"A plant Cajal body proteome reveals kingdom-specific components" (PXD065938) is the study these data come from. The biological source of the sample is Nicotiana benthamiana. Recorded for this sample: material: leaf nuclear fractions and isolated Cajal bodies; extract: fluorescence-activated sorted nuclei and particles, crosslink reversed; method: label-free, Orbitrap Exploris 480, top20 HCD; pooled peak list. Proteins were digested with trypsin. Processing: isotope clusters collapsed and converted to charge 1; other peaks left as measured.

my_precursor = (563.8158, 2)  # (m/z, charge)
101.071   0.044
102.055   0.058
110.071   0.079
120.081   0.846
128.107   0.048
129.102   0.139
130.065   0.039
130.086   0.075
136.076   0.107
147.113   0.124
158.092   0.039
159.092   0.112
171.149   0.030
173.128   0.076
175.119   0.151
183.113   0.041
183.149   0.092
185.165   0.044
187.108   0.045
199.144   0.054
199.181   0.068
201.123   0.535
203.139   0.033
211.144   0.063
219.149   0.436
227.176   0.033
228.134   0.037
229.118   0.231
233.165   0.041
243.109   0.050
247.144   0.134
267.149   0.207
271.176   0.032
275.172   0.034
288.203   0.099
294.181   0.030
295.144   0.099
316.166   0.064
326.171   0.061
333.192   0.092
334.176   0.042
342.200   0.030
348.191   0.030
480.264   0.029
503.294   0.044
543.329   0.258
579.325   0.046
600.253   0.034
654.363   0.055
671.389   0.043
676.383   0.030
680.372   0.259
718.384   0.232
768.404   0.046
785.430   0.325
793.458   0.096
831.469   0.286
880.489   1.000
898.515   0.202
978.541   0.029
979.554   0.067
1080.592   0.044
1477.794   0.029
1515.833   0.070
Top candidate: FVSITQLYR - highly likely, 90% or FVSITQYLR - less likely, 5%
Elemental formula: C53H83N13O14
Bond coverage: 6 of 8
Observed mass: 1125.617 Da
Order not fixed by the main ion series: Q6-Y8
What each peak is (top candidate): y7 at 880.489; Imm-F at 120.081; int(SI) at 201.123; a2 at 219.149; y5 at 680.372; y1 at 175.119; b2 at 247.144; Imm-Y at 136.076; y6 at 793.458; int(SI-CO) at 173.128; y8 at 979.554; b3-H2O at 316.166; y4 at 579.325; int(VS) at 187.108; Imm-Q at 101.071; b3 at 334.176; int(SI-H2O) at 183.113; y1-NH3 at 158.092
Probably mixed in: DLINQPIWK, 2+, precursor 563.82. Ions: y1 at 147.113; b2 at 229.118; y2 at 333.192; b3 at 342.200; y4 at 543.329; y5 at 671.389; y6 at 785.430; y7 at 898.515